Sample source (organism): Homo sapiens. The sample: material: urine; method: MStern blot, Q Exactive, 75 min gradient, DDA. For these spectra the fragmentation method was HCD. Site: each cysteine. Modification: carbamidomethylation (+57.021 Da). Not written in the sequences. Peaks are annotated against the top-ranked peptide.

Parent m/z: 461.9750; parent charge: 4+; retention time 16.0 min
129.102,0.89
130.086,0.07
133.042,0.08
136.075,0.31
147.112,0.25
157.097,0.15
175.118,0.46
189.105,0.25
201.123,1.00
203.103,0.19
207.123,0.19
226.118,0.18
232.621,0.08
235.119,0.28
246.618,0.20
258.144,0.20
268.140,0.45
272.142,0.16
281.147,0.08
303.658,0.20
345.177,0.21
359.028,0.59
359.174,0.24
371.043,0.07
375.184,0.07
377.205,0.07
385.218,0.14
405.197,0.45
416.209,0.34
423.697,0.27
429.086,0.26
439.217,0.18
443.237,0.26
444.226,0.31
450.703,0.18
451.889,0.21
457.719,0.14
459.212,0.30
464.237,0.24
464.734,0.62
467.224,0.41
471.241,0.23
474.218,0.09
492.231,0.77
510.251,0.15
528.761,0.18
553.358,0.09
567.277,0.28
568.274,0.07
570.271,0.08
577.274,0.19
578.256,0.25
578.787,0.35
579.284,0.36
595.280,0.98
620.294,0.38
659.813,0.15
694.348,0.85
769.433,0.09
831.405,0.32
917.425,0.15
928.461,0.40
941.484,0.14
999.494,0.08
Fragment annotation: y1 at 175.118, y3 at 467.224, y4 at 595.280, y5 at 694.348, y6 at 831.405, y6²⁺ at 416.209, y7 at 928.461, y7²⁺ at 464.734, y8 at 999.494, y11³⁺ at 451.889, b2 at 268.140, b3 at 405.197, b3²⁺ at 203.103, b4 at 492.231, b4²⁺ at 246.618, b6²⁺ at 359.174, b7²⁺ at 423.697, b8 at 917.425, b8²⁺ at 459.212, y4-H2O at 577.274, y4-NH3 at 578.256, y10-NH3²⁺ at 620.294, b4-H2O at 474.218, b8-NH3²⁺ at 450.703, a3 at 377.205, a4 at 464.237, p-NH3⁴⁺ at 457.719, internal PH-CO at 207.123, internal PQ at 226.118, internal PH at 235.119, imm(Y) at 136.075
Call: (-17.03)-QRHSPQEAPHVQYER
Reliability: 99%
Formula: C79H117N27O25; Backbone bonds with an ion: 11 of 14; Protein's organism: Homo sapiens; Precursor neutral mass: 1843.871 Da; Residues whose order the peaks leave open: Q1-R2, P5-Q6, Y13-E14